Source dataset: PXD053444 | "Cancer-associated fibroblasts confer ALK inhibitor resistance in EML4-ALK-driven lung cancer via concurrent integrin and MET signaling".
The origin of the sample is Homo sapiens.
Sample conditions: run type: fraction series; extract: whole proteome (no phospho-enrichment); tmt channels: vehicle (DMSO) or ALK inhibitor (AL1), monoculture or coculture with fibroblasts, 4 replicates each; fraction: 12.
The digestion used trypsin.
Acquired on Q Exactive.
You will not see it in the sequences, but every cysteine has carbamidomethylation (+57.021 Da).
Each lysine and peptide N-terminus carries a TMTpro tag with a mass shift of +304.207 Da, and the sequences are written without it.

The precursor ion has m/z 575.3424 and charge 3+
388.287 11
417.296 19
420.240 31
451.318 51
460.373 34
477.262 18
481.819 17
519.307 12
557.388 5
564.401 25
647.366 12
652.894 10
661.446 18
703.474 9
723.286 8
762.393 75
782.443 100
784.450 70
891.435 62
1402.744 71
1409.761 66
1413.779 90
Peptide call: DVQDELRIK (firm, 99%)
Molecular formula: C63[13C]14H132N16[15N]4O23
Explained intensity: 40%
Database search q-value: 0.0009
Protein match: Structural maintenance of chromosomes protein 2 (SMC2, O95347)
Organism: Homo sapiens
Observed mass: 1723.005 Da
Order not shown by the fragments: L6-R7
Peak assignments:
451.318 → y1
564.401 → y2
417.296 → y4^2
481.819 → y5^2
652.894 → y8^2
420.240 → b1
519.307 → b2
647.366 → b3
762.393 → b4
891.435 → b5
703.474 → y3-NH3